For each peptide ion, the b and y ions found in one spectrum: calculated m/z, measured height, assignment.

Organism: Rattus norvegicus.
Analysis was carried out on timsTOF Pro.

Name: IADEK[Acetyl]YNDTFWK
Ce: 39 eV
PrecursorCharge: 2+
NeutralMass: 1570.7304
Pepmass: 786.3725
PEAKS
300.155;47 "b(3)"
333.192;49 "y(2)"
429.198;40 "b(4)"
480.261;16 "y(3)"
581.308;85 "y(4)"
599.304;72 "b(5)"
696.335;33 "y(5)"
762.367;51 "b(6)"
810.378;79 "y(6)"
876.410;19 "b(7)"
973.441;100 "y(7)"
991.437;11 "b(8)"
1092.484;5 "b(9)"
1143.547;35 "y(8)"
1239.553;26 "b(10)"
1272.589;49 "y(9)"
1387.616;37 "y(10)"
1425.632;11 "b(11)"
1458.654;11 "y(11)"

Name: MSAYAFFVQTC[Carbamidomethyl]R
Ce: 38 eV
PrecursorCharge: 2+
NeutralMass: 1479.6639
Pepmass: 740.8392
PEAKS
290.117;48 "b(3)"
436.197;27 "y(3)"
453.180;22 "b(4)"
524.217;16 "b(5)"
564.256;42 "y(4)"
663.324;67 "y(5)"
810.393;28 "y(6)"
957.461;100 "y(7)"
1028.498;83 "y(8)"

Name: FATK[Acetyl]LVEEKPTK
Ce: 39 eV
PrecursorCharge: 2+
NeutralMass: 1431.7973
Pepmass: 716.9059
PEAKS
248.160;72 "y(2)"
320.160;57 "b(3)"
345.213;52 "y(3)"
473.308;28 "y(4)"
490.266;46 "b(4)"
602.351;59 "y(5)"
603.350;35 "b(5)"
702.419;30 "b(6)"
731.393;97 "y(6)"
830.462;100 "y(7)"
831.461;47 "b(7)"
943.546;44 "y(8)"
960.504;45 "b(8)"
1088.599;7 "b(9)"
1113.651;49 "y(9)"
1214.699;26 "y(10)"

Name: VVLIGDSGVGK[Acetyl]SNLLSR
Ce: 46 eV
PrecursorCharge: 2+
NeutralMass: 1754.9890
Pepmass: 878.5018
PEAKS
199.144;47 "b(2)"
262.151;41 "y(2)"
312.228;100 "b(3)"
375.235;36 "y(3)"
425.312;31 "b(4)"
482.334;55 "b(5)"
488.319;23 "y(4)"
597.361;69 "b(6)"
602.362;46 "y(5)"
684.393;48 "b(7)"
689.394;38 "y(6)"
741.414;50 "b(8)"
840.483;23 "b(9)"
859.500;44 "y(7)"
916.521;96 "y(8)"
1015.589;40 "y(9)"
1067.609;28 "b(11)"
1072.611;69 "y(10)"
1159.643;62 "y(11)"
1274.670;24 "y(12)"
1331.691;6 "y(13)"
1381.769;17 "b(14)"
1444.775;44 "y(14)"
1557.859;11 "y(15)"

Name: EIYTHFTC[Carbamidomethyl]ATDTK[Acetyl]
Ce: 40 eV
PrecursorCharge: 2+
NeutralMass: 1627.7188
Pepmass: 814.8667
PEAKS
290.171;100 "y(2)"
405.198;60 "y(3)"
406.197;25 "b(3)"
506.246;42 "y(4)"
507.245;23 "b(4)"
577.283;21 "y(5)"
644.304;30 "b(5)"
737.313;31 "y(6)"
791.372;36 "b(6)"
838.361;21 "y(7)"
892.420;27 "b(7)"
985.430;23 "y(8)"
1052.451;16 "b(8)"
1122.488;20 "y(9)"
1123.488;26 "b(9)"
1223.536;13 "y(10)"
1224.535;30 "b(10)"
1339.562;17 "b(11)"
1386.599;14 "y(11)"
1440.610;12 "b(12)"

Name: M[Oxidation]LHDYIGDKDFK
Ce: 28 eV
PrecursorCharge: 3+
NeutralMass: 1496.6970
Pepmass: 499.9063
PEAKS
294.181;42 "y(2)"
409.208;61 "y(3)"
537.303;43 "y(4)"
550.767;47 "y(9)^2"
619.296;65 "y(10)^2"
675.838;100 "y(11)^2"
676.276;71 "b(5)"
709.352;72 "y(6)"
846.381;37 "b(7)"

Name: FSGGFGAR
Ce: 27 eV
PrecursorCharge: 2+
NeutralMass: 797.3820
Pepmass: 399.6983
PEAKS
246.156;27 "y(2)"
450.246;24 "y(4)"
507.267;25 "y(5)"
564.289;89 "y(6)"
651.321;100 "y(7)"

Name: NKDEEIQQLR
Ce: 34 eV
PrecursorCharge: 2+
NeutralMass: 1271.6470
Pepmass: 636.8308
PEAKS
288.203;49 "y(2)"
358.172;52 "b(3)"
416.262;7 "y(3)"
487.215;100 "b(4)"
544.320;39 "y(4)"
616.257;6 "b(5)"
657.404;42 "y(5)"
729.341;32 "b(6)"
786.447;41 "y(6)"
857.400;54 "b(7)"
915.489;75 "y(7)"
985.458;19 "b(8)"
1030.516;88 "y(8)"
1098.543;17 "b(9)"
1158.611;11 "y(9)"

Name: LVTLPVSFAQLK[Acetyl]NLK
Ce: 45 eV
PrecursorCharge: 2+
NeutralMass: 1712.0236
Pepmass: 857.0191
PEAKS
213.160;80 "b(2)"
314.207;95 "b(3)"
374.240;60 "y(3)"
427.292;51 "b(4)"
524.344;89 "b(5)"
544.345;27 "y(4)"
623.413;42 "b(6)"
657.429;52 "y(5)"
710.445;48 "b(7)"
785.488;49 "y(6)"
856.525;100 "y(7)"
857.513;36 "b(8)"
1003.594;51 "y(8)"
1090.625;31 "y(9)"
1189.694;62 "y(10)"
1286.747;46 "y(11)"
1500.878;26 "y(13)"

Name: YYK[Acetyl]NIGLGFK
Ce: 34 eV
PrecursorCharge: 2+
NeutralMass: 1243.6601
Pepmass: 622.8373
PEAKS
294.181;33 "y(2)"
327.134;38 "b(2)"
351.203;18 "y(3)"
464.287;29 "y(4)"
497.239;58 "b(3)"
521.308;59 "y(5)"
611.282;52 "b(4)"
634.392;40 "y(6)"
724.366;29 "b(5)"
748.435;97 "y(7)"
781.388;26 "b(6)"
894.472;34 "b(7)"
918.541;100 "y(8)"
951.493;17 "b(8)"
1081.604;18 "y(9)"

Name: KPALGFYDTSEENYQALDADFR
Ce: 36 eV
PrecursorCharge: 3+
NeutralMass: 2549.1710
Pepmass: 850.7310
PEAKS
322.187;66 "y(2)"
368.685;50 "y(6)^2"
410.276;51 "b(4)"
437.214;44 "y(3)"
508.251;5 "y(4)"
549.764;47 "y(9)^2"
605.293;84 "b(11)^2"
606.786;57 "y(10)^2"
614.366;15 "b(6)"
623.278;23 "y(5)"
669.814;73 "b(12)^2"
671.307;53 "y(11)^2"
726.836;54 "b(13)^2"
735.828;19 "y(12)^2"
736.362;85 "y(6)"
777.429;17 "b(7)"
807.400;100 "y(7)"
808.367;41 "b(14)^2"
872.397;45 "b(15)^2"
892.456;22 "b(8)"
907.915;70 "b(16)^2"
935.458;29 "y(8)"
964.457;57 "b(17)^2"
993.504;5 "b(9)"
1021.971;47 "b(18)^2"
1098.521;20 "y(9)"
1209.579;12 "b(11)"
1212.564;56 "y(10)"
1338.621;14 "b(12)"
1341.607;29 "y(11)"
1452.664;17 "b(13)"